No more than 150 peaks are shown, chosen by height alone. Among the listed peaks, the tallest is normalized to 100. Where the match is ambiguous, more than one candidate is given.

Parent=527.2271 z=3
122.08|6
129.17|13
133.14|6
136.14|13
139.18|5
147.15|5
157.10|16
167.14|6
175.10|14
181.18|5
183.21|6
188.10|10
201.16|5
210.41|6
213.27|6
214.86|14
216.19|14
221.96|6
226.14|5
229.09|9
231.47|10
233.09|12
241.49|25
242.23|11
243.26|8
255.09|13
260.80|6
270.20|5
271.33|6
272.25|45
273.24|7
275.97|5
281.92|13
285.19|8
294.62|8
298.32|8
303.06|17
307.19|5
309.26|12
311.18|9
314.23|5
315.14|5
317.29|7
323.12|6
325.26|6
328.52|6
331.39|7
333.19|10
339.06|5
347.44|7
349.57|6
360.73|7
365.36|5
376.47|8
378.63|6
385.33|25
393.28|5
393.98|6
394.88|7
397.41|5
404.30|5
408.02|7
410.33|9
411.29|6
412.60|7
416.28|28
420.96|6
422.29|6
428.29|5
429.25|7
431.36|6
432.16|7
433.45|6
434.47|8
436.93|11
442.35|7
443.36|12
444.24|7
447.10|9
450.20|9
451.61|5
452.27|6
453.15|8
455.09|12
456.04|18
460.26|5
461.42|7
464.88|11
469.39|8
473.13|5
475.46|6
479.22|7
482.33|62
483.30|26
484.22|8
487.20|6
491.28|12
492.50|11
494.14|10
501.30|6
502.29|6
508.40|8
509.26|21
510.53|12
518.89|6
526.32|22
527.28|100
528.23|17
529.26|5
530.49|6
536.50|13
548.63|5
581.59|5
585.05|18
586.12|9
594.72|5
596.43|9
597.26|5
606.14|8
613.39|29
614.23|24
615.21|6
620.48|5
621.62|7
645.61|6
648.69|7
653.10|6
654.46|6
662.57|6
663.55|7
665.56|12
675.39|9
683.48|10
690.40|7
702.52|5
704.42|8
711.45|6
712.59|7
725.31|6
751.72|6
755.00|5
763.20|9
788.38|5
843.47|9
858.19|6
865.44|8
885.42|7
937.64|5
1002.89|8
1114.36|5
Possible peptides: {"SS(ph)PQHSLS(ph)NPLPR": 0.70, "S(ph)SPQHSLS(ph)NPLPR": 0.20, "SS(ph)PQHS(ph)LSNPLPR": 0.05}
Protein's organism: Homo sapiens
Measured neutral mass: 1578.659 Da
Fragment matches, taking the likeliest candidate: 175.10 -> y1, 272.25 -> y2, 385.33 -> y3, 482.33 -> y4, 596.43 -> y5, 663.55 -> y11 2+, 255.09 -> b2, 483.30 -> y4 iso1

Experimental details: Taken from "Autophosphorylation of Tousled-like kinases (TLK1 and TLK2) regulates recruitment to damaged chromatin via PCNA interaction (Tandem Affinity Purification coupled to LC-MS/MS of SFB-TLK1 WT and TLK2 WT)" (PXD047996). This one is from Homo sapiens. The study asks how Tousled-like kinases TLK1 and TLK2 are recruited to damaged chromatin. This dataset holds tandem affinity purification mass spectrometry of tagged wild-type TLK1 and TLK2 expressed in HEK293T cells to identify their interaction partners. The sample: strain: HEK293T; material: cell lysate, soluble fraction; genotype: overexpression of SFB-tagged TLK2 wild type; treatment: bait SFB-TLK2; time: 24 hours after transfection; medium: DMEM with 10% fetal bovine serum; extract: tandem affinity purification (streptavidin, S-protein). Analysis was carried out on Orbitrap Fusion. Fragment masses are of low resolution, good to about 0.5 m/z.